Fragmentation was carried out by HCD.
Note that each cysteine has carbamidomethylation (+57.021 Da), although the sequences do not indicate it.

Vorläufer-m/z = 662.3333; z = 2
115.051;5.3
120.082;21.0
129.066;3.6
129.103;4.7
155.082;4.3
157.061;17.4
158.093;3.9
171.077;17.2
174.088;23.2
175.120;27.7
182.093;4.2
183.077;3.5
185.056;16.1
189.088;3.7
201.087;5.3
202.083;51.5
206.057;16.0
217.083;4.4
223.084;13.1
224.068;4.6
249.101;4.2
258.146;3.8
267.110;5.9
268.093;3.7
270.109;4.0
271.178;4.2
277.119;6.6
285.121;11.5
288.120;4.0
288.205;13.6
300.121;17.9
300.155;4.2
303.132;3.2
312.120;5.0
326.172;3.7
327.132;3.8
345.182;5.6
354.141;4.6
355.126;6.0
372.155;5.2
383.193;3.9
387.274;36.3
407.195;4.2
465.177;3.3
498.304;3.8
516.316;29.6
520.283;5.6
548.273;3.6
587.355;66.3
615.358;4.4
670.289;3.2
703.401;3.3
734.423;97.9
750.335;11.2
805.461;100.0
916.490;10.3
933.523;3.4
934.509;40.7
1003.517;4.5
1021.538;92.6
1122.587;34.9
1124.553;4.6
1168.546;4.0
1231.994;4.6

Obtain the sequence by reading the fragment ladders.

The 2+ precursor at m/z 662.3333 corresponds to a neutral mass of 1322.652 Da.

y series read C-terminus first; origin at water plus a proton (19.018):
y1 175.120: +156.102 = R
y2 288.205: +113.085 = L/I
y3 387.274: +99.069 = V
y4 516.316: +129.042 = E
y5 587.355: +71.039 = A
y6 734.423: +147.068 = F
y7 805.461: +71.038 = A
y8 934.509: +129.048 = a gap consistent with E
y9 1021.538: +87.029 = S
y10 1122.587: +101.049 = T
How far from the last y ion to MH+? 201.07 = maybe N + S; order not shown

With a proton (1.007) as the starting point, the b ladder from the N-terminus reads:
b2 202.083: +201.076 = maybe N + S; order not shown
b3 303.132: +101.049 = T

The steps fix [201.076]TS[129.048]AFAEVLR, where a mass stands for residues that they leave open. L is written for L/I.

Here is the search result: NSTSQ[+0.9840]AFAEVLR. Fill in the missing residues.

Gap 201.076 -> NS (201.075)
Gap 129.048 -> Q[+0.9840] (129.043)
Calculated mass 1322.647 Da; observed 1322.652 Da.

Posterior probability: 99%
Peak labels: 120.082 immonium F, 158.093 y(1)-NH3, 171.077 int. ST-H2O, 174.088 a(2), 175.120 y(1), 185.056 b(2)-NH3, 189.088 int. ST, 201.087 int. Q[+0.9840]A, 202.083 b(2), 217.083 int. SQ[+0.9840], 270.109 int. SQ[+0.9840]A-H2O, 271.178 y(2)-NH3, 285.121 b(3)-H2O, 288.120 int. SQ[+0.9840]A, 288.205 y(2), 300.155 int. AEV, 303.132 b(3), 372.155 b(4)-H2O, 387.274 y(3), 498.304 y(4)-H2O, 516.316 y(4), 587.355 y(5), 734.423 y(6), 805.461 y(7), 916.490 y(8)-H2O, 934.509 y(8), 1021.538 y(9), 1122.587 y(10)